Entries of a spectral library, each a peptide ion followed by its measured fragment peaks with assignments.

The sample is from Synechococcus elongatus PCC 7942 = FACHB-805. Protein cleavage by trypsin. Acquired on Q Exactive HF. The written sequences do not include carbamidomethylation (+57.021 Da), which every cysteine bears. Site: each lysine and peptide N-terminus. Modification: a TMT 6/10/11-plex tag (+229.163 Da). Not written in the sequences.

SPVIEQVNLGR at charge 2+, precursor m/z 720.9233
  110.072 -> I=12
  112.087 -> I=11 imm R-17
  115.087 -> I=11
  116.071 -> I=6
  120.081 -> I=5
  136.076 -> I=14
  143.082 -> I=6
  143.118 -> I=6
  158.093 -> I=20 y1-17
  169.134 -> I=8
  171.113 -> I=7
  172.108 -> I=4
  173.150 -> I=8
  175.119 -> I=42 y1
  175.156 -> I=4
  176.160 -> I=9
  183.149 -> I=6
  186.153 -> I=7
  188.160 -> I=8
  197.129 -> I=9
  201.087 -> I=4
  211.144 -> I=5
  214.119 -> I=4
  215.114 -> I=9 y2-17
  216.098 -> I=9
  226.119 -> I=4
  228.134 -> I=5
  230.170 -> I=100 intact tag
  231.097 -> I=4
  232.141 -> I=12 y2
  242.150 -> I=5
  248.181 -> I=32
  256.150 -> I=4
  258.109 -> I=6
  273.119 -> I=4
  287.192 -> I=5
  289.207 -> I=25 a1
  302.135 -> I=5
  317.202 -> I=38 b1
  323.736 -> I=9
  326.146 -> I=4
  337.734 -> I=8
  360.199 -> I=4
  366.245 -> I=7
  374.260 -> I=23
  376.276 -> I=4
  379.253 -> I=5
  388.258 -> I=31
  422.787 -> I=11
  429.220 -> I=4
  430.205 -> I=5
  447.231 -> I=86
  479.329 -> I=35
  485.329 -> I=5 a3
  493.326 -> I=31
  513.324 -> I=14 b3
  521.838 -> I=6
  529.853 -> I=10
  534.845 -> I=6
  543.850 -> I=28
  562.258 -> I=9
  586.358 -> I=8
  594.374 -> I=21
  599.366 -> I=12
  608.372 -> I=83
  618.381 -> I=4
  621.391 -> I=4
  626.408 -> I=12 b4
  629.893 -> I=10
  633.295 -> I=12
  643.389 -> I=4
  643.890 -> I=65
  674.459 -> I=6
  679.428 -> I=4
  686.394 -> I=9 y6
  693.424 -> I=20
  704.332 -> I=23
  728.942 -> I=10
  747.512 -> I=5
  755.451 -> I=12 b5
  775.370 -> I=42
  775.508 -> I=7
  815.438 -> I=6 y7
  874.438 -> I=20
  883.510 -> I=9 b6
  928.519 -> I=9 y8
  945.475 -> I=19
  1001.542 -> I=4
  1002.044 -> I=7
  1027.588 -> I=4 y9
  1074.519 -> I=12
  1096.621 -> I=4 b8
  1124.643 -> I=32 y10
  1175.566 -> I=13
  1211.676 -> I=9
  1215.737 -> I=4
  1282.715 -> I=8
  1283.713 -> I=21
  1286.716 -> I=11
  1385.703 -> I=15
P(correct): 0.99

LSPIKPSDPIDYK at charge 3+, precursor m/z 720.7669
  110.072 -> I=5
  115.087 -> I=3
  120.081 -> I=5
  136.076 -> I=15 imm Y
  141.102 -> I=2
  155.126 -> I=2
  158.093 -> I=4
  158.136 -> I=2
  171.113 -> I=2
  173.150 -> I=5
  175.119 -> I=12
  175.156 -> I=3
  176.160 -> I=6
  183.149 -> I=6
  185.092 -> I=2
  186.153 -> I=4
  188.160 -> I=6
  211.144 -> I=4
  211.865 -> I=4
  212.103 -> I=2
  216.098 -> I=2
  229.167 -> I=2
  230.170 -> I=100 intact tag
  243.109 -> I=7
  248.181 -> I=22
  300.119 -> I=2 int. PSD
  313.244 -> I=3
  315.259 -> I=13 a1
  326.171 -> I=3 int. DPI
  343.254 -> I=22 b1
  356.193 -> I=3
  374.260 -> I=4
  376.276 -> I=21 y1
  386.259 -> I=2
  388.258 -> I=5
  402.291 -> I=5 a2
  430.286 -> I=19 b2
  447.231 -> I=15
  447.313 -> I=4
  477.324 -> I=3
  479.329 -> I=7
  485.347 -> I=5
  490.319 -> I=3
  493.326 -> I=5
  499.344 -> I=17 b5^2+
  539.339 -> I=40 y2
  543.850 -> I=5
  562.340 -> I=2
  568.402 -> I=4 int. PIK
  591.387 -> I=3 b7^2+
  594.374 -> I=4
  599.368 -> I=4
  604.314 -> I=4
  608.371 -> I=14
  612.428 -> I=3 a4
  612.907 -> I=3
  618.378 -> I=3
  633.296 -> I=3
  639.895 -> I=2 b8-18^2+
  640.425 -> I=5 b4
  643.890 -> I=15
  648.900 -> I=48 b8^2+
  654.366 -> I=11 y3
  655.433 -> I=5 int. SPIK
  657.377 -> I=5 int. KPSD
  657.448 -> I=4
  690.398 -> I=3
  693.424 -> I=5
  704.332 -> I=6
  707.379 -> I=2
  710.386 -> I=2
  728.942 -> I=4
  760.941 -> I=2 y9^2+
  761.437 -> I=3 y9^2+ M+1
  767.377 -> I=7
  775.369 -> I=10
  811.481 -> I=5 b11^2+
  839.559 -> I=2
  840.556 -> I=5
  842.564 -> I=2
  843.564 -> I=4
  864.503 -> I=45 y5
  867.514 -> I=7 int. PIKPSD
  874.437 -> I=4
  909.525 -> I=3 y12^2+
  915.597 -> I=2
  930.441 -> I=3
  945.475 -> I=5
  954.546 -> I=6
  997.681 -> I=3 b5
  1001.594 -> I=2
  1002.095 -> I=5
  1074.516 -> I=2
  1138.667 -> I=3
  1139.667 -> I=6
  1142.676 -> I=4
  1163.615 -> I=11 y8
  1175.567 -> I=3
  1296.796 -> I=2 b8
  1385.705 -> I=2
P(correct): 0.99